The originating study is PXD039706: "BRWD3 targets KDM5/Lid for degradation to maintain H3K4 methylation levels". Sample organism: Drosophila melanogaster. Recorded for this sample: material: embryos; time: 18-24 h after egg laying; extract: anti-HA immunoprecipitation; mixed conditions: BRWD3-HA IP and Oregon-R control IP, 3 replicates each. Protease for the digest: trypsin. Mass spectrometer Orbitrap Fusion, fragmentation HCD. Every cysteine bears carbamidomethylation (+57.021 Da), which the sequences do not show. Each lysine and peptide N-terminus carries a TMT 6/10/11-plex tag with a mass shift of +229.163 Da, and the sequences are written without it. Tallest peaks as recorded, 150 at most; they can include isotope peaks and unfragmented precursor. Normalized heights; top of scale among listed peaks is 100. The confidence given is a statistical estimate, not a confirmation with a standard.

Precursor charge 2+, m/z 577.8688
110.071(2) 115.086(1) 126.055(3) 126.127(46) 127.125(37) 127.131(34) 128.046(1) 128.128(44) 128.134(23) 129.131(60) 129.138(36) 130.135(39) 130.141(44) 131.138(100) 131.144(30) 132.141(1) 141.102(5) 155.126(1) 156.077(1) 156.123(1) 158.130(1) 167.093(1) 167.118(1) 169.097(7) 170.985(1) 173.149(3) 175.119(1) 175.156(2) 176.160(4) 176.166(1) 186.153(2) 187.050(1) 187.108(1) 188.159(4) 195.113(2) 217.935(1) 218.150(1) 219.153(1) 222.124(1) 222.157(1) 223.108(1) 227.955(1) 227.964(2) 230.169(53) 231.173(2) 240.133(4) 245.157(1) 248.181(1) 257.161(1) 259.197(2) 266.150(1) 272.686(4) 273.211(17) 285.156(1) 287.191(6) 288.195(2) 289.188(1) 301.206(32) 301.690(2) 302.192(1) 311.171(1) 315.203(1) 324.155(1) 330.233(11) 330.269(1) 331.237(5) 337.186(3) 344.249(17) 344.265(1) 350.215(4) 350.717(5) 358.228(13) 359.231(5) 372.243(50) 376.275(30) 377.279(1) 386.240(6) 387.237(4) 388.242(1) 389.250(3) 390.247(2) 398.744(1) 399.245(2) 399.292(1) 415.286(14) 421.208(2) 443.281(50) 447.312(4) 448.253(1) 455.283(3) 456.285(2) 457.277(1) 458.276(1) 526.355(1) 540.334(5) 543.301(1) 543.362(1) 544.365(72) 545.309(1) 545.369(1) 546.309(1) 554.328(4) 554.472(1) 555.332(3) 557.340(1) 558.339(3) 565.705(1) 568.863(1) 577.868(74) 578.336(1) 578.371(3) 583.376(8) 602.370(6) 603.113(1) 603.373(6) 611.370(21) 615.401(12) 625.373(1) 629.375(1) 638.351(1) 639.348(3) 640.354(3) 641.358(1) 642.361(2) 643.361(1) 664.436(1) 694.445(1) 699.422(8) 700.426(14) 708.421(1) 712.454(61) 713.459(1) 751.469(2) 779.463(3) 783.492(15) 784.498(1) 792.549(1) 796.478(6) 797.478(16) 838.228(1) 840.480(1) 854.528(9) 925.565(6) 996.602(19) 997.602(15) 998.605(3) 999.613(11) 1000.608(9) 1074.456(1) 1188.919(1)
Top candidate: AAAPAPAK
Match probability: 99%
Mods: only the fixed ones
Monoisotopic mass: 1153.7225 Da
Precursor mass error: +0.5 ppm
Explained intensity: 79%
Backbone bonds with an ion: 7 of 7
Observed mass: 1153.723 Da
Fragment ions:
- y1 +K, 376.275
- y2 +A, 447.312
- y3 +P, 544.365
- y4 +A, 615.401
- y5 +P, 712.454
- y6 +A, 783.492
- y7 +A, 854.528
- b1 +A, 301.206
- b2 +A, 372.243
- b3 +A, 443.281
- b4 +P, 540.334
- b5 +A, 611.370
- b6 +P, 708.421
- b7 +A, 779.463
- y3-H2O, 526.355
- a1, 273.211
- a2, 344.249
- a3, 415.286
- a5, 583.376
- a7, 751.469
- prec-H2O(2+), 568.863
- prec(2+), 577.868
- AP-CO internal, 141.102
- AP internal, 169.097
- AAP internal, 240.133
- PAP internal, 266.150
- AAPA internal, 311.171
- APAP internal, 337.186
- tag ion, 230.169
- reporter ion, 126.127
- reporter ion, 127.125
- reporter ion, 127.131
- reporter ion, 128.128
- reporter ion, 128.134
- reporter ion, 129.131
- reporter ion, 129.138
- reporter ion, 130.135
- reporter ion, 130.141
- reporter ion, 131.138
- reporter ion, 131.144
- reporter ion M+1, 132.141
- tag ion M+1, 231.173
- y1 M+1, 377.279
- y3 M+1, 545.369
- prec(2+) M+1, 578.371
- y5 M+1, 713.459
- y6 M+1, 784.498